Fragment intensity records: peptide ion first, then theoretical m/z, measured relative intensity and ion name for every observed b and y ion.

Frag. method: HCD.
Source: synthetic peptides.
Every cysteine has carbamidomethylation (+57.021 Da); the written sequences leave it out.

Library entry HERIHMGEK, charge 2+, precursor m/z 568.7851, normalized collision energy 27
147.1128 (31) y(1)
423.2099 (17) b(3)
500.2556 (5) y(8)²⁺
714.3604 (44) y(6)
804.3934 (3) b(6)
861.4148 (100) b(7)
990.4574 (10) b(8)
999.5040 (5) y(8)

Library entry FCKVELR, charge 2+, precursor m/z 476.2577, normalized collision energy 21
175.1190 (7) y(1)
288.2030 (49) y(2)
308.1064 (73) b(2)
322.7081 (14) y(5)²⁺
402.7234 (57) y(6)²⁺
417.2456 (21) y(3)
436.2013 (9) b(3)
516.3140 (52) y(4)
535.2697 (10) b(4)
644.4090 (100) y(5)
664.3123 (26) b(5)
777.3964 (3) b(6)
804.4396 (6) y(6)

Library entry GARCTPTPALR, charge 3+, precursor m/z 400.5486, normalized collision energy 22
129.0659 (1) b(2)
175.1190 (3) y(1)
228.6501 (26) y(4)²⁺
273.6263 (5) b(5)²⁺
285.1670 (1) b(3)
288.2030 (2) y(2)
322.1527 (12) b(6)²⁺
327.7003 (4) y(6)²⁺
359.2401 (6) y(3)
372.6765 (33) b(7)²⁺
421.2029 (1) b(8)²⁺
445.1976 (1) b(4)
456.2929 (100) y(4)
536.2900 (1) y(9)²⁺
546.2453 (19) b(5)
557.3406 (5) y(5)
643.2980 (1) b(6)
654.3933 (7) y(6)
744.3458 (10) b(7)

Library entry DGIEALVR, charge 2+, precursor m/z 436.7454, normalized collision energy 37
173.0557 (11) b(2)
175.1190 (47) y(1)
229.6579 (1) y(4)²⁺
274.1874 (14) y(2)
286.1397 (5) b(3)
294.1792 (1) y(5)²⁺
387.2714 (18) y(3)
415.1823 (1) b(4)
458.3085 (62) y(4)
486.2195 (1) b(5)
587.3511 (100) y(5)
700.4352 (5) y(6)
757.4567 (1) y(7)

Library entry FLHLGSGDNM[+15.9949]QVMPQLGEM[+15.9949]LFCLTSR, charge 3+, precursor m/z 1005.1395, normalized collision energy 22
175.1190 (4) y(1)
262.1510 (7) y(2)
363.1987 (6) y(3)
476.2827 (4) y(4)
544.7451 (2) b(10)²⁺
608.7744 (11) b(11)²⁺
636.3134 (11) y(5)
658.3086 (36) b(12)²⁺
671.8283 (4) y(11)²⁺
723.8289 (29) b(13)²⁺
783.3818 (9) y(6)
784.3840 (100) y(13)²⁺
827.4046 (5) b(8)
836.3845 (12) b(15)²⁺
849.9042 (19) y(14)²⁺
892.9266 (27) b(16)²⁺
896.4658 (3) y(7)
921.4373 (5) b(17)²⁺
963.4677 (4) y(16)²⁺
985.9586 (4) b(18)²⁺
1043.5012 (7) y(8)
1059.4763 (4) b(19)²⁺
1189.5525 (7) b(21)²⁺
1229.5653 (22) y(10)
1315.6100 (10) b(12)
1342.6494 (10) y(11)
1377.1293 (4) y(24)²⁺
1446.6504 (31) b(13)
1567.7607 (32) y(13)
1698.8011 (6) y(14)

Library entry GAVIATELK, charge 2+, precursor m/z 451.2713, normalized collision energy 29
129.0659 (10) b(2)
147.1128 (17) y(1)
228.1343 (54) b(3)
260.1969 (20) y(2)
337.7078 (3) y(6)²⁺
341.2183 (4) b(4)
387.2420 (5) y(7)²⁺
389.2395 (8) y(3)
490.2871 (22) y(4)
561.3243 (100) y(5)
674.4083 (85) y(6)
773.4767 (14) y(7)

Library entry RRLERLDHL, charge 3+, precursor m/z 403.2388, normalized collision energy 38
132.1019 (43) y(1)
157.1084 (29) b(2)²⁺
269.1608 (56) y(2)
278.1717 (16) b(4)²⁺
313.2095 (7) b(2)
356.2223 (29) b(5)²⁺
412.7643 (54) b(6)²⁺
470.2778 (100) b(7)²⁺
538.8073 (10) b(8)²⁺
555.3362 (21) b(4)

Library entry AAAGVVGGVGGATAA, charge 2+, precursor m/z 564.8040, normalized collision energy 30
143.0815 (27) b(2)
161.0921 (75) y(2)
214.1186 (15) b(3)
262.1397 (16) y(3)
271.1401 (45) b(4)
333.1768 (2) y(4)
370.2085 (100) b(5)
390.1983 (2) y(5)
447.2198 (11) y(6)
469.2769 (42) b(6)
526.2984 (13) b(7)
546.2882 (3) y(7)
583.3198 (17) b(8)
603.3097 (3) y(8)
660.3311 (16) y(9)
682.3882 (22) b(9)
739.4097 (10) b(10)
759.3995 (14) y(10)
796.4312 (18) b(11)
867.4683 (19) b(12)
968.5160 (15) b(13)

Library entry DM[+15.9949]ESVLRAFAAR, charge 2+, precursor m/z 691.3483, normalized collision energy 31
175.1190 (48) y(1)
246.1561 (3) y(2)
263.0696 (8) b(2)
317.1932 (2) y(3)
392.1122 (6) b(3)
402.7456 (2) y(7)²⁺
452.2798 (2) y(8)²⁺
459.7211 (2) b(8)²⁺
464.2616 (5) y(4)
479.1442 (3) b(4)
495.7958 (51) y(9)²⁺
535.2987 (16) y(5)
560.3171 (12) y(10)²⁺
568.7739 (2) b(10)²⁺
578.2126 (2) b(5)
633.8348 (100) y(11)²⁺
847.3978 (2) b(7)
918.4349 (4) b(8)
1136.5405 (5) b(10)
1207.5776 (9) b(11)

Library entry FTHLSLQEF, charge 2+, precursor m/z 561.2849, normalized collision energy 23
166.0863 (100) y(1)
249.1234 (2) b(2)
295.1288 (32) y(2)
350.1949 (1) b(6)²⁺
386.1823 (7) b(3)
414.2242 (24) b(7)²⁺
423.1874 (10) y(3)
478.7455 (63) b(8)²⁺
499.2664 (15) b(4)
536.2715 (4) y(4)
586.2984 (12) b(5)
623.3035 (3) y(5)
699.3824 (25) b(6)
736.3876 (2) y(6)
827.4410 (99) b(7)
873.4465 (1) y(7)
956.4836 (91) b(8)
974.4942 (2) y(8)

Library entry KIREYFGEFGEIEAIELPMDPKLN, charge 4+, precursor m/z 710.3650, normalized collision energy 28
133.0608 (43) y(1)
246.1448 (3) y(2)
374.2398 (2) y(3)
407.7100 (63) y(7)²⁺
464.2520 (10) y(8)²⁺
471.2926 (45) y(4)
533.5999 (5) b(13)³⁺
557.2789 (6) b(14)³⁺
585.3154 (3) y(10)²⁺
586.3195 (11) y(5)
614.3115 (5) b(10)²⁺
678.8328 (21) b(11)²⁺
717.3600 (10) y(6)
735.3748 (20) b(12)²⁺
799.8961 (44) b(13)²⁺
814.4128 (85) y(7)
835.4147 (100) b(14)²⁺
837.4617 (3) b(6)
891.9567 (41) b(15)²⁺
927.4968 (9) y(8)
956.4780 (65) b(16)²⁺
1013.0200 (11) b(17)²⁺
1023.5258 (4) b(8)
1056.5394 (6) y(9)

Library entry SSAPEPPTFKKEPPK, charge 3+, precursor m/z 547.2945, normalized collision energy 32
147.1128 (1) y(1)
171.1128 (1) y(3)²⁺
175.0713 (7) b(2)
244.1656 (3) y(2)
246.1084 (1) b(3)
299.6816 (1) y(5)²⁺
341.2183 (15) y(3)
343.1612 (1) b(4)
363.7291 (1) y(6)²⁺
437.2633 (1) y(7)²⁺
470.2609 (1) y(4)
472.2038 (1) b(5)
487.7871 (1) y(8)²⁺
536.3135 (7) y(9)²⁺
584.8398 (100) y(10)²⁺
598.3559 (2) y(5)
649.3611 (4) y(11)²⁺
697.8876 (17) y(12)²⁺
726.4509 (1) y(6)
733.4061 (6) y(13)²⁺
776.9221 (1) y(14)²⁺
873.5193 (1) y(7)
974.5670 (1) y(8)
1071.6198 (3) y(9)
1168.6725 (5) y(10)
1297.7151 (1) y(11)